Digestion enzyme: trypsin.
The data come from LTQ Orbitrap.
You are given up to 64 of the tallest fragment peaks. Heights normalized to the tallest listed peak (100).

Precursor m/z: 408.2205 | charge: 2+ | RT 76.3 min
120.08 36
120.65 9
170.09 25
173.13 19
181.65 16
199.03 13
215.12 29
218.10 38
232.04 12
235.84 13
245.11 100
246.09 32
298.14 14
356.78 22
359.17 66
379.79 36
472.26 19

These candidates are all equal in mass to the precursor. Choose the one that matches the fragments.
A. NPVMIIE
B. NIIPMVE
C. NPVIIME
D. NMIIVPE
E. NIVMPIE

D; NMIIVPE.

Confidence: probable
Peak annotations: 218.10 a2, 245.11 y2, 246.09 b2, 359.17 b3, 472.26 b4